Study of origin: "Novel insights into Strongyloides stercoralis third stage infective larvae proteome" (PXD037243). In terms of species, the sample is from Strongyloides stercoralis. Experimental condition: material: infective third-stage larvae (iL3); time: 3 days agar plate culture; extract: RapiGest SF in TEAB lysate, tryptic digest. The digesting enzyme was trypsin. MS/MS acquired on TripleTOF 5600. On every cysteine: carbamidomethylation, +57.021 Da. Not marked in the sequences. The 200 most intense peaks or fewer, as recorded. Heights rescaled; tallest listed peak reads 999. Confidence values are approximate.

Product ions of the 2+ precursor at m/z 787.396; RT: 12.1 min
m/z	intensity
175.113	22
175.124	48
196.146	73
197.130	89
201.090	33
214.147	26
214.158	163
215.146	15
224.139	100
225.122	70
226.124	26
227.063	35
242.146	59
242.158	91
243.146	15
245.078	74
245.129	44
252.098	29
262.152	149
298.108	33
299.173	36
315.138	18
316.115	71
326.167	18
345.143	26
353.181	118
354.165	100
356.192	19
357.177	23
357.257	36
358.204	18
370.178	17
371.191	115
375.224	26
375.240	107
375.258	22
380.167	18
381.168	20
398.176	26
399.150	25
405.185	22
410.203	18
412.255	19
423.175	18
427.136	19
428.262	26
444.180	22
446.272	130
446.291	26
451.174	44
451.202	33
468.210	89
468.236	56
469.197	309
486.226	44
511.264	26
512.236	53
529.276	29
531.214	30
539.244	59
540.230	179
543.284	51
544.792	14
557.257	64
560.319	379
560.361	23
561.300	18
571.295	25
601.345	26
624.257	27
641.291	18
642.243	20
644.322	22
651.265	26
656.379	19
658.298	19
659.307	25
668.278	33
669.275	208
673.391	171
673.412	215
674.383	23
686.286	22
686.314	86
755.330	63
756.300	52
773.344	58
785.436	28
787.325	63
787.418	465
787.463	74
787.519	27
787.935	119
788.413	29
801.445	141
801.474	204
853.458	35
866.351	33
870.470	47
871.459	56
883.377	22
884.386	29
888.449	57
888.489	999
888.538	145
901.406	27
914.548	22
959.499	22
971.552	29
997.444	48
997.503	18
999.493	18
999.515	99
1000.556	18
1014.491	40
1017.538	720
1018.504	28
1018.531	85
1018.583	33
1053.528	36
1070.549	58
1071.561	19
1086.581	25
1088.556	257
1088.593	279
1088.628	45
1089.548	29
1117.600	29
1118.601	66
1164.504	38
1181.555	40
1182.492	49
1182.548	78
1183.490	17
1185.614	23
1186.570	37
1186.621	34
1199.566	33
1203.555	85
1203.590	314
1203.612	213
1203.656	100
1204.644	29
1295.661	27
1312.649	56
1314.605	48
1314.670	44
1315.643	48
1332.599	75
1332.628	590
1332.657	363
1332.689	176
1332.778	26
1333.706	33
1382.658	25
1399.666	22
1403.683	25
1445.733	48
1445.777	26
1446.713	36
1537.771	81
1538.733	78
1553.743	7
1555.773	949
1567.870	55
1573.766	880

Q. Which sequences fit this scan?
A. QLEDAESQINALSR
Conf.: 99%

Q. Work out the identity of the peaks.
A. 262.152 is y2 | 375.240 is y3 | 446.272 is y4 | 560.319 is y5 | 673.391 is y6 | 801.445 is y7 | 888.489 is y8 | 1017.538 is y9 | 1088.556 is y10 | 544.792 is y10++ | 1203.590 is y11 | 1332.628 is y12 | 1445.733 is y13 | 242.146 is b2 | 371.191 is b3 | 486.226 is b4 | 557.257 is b5 | 686.314 is b6 | 773.344 is b7 | 901.406 is b8 | 1014.491 is b9 | 1199.566 is b11 | 1312.649 is b12 | 1399.666 is b13 | 245.129 is y2-NH3 | 358.204 is y3-NH3 | 428.262 is y4-H2O | 543.284 is y5-NH3 | 656.379 is y6-NH3 | 870.470 is y8-H2O | 871.459 is y8-NH3 | 999.515 is y9-H2O | 1070.549 is y10-H2O | 1186.570 is y11-NH3 | 1314.605 is y12-H2O | 224.139 is b2-H2O | 225.122 is b2-NH3 | 353.181 is b3-H2O | 354.165 is b3-NH3 | 468.210 is b4-H2O | 469.197 is b4-NH3 | 539.244 is b5-H2O | 540.230 is b5-NH3 | 668.278 is b6-H2O | 669.275 is b6-NH3 | 755.330 is b7-H2O | 756.300 is b7-NH3 | 883.377 is b8-H2O | 997.444 is b9-NH3 | 1181.555 is b11-H2O | 1182.548 is b11-NH3 | 1382.658 is b13-NH3 | 214.158 is a2 | 245.078 is internal ED | 299.173 is internal INA | 316.115 is internal EDA | 345.143 is internal ESQ | 356.192 is internal QIN | 412.255 is internal INAL | 226.124 is b2-NH3 M+1 | 243.146 is b2 M+1 | 1071.561 is y10-H2O M+1

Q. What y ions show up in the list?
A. y2, y3, y4, y5, y6, y7, y8, y9, y10, y11, y12 and y13.

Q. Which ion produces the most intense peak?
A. That's y8 at m/z 888.489, in other words the last 8 residues (SQINALSR), charge 1+.

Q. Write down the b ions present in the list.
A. b2, b3, b4, b5, b6, b7, b8, b9, b11, b12 and b13.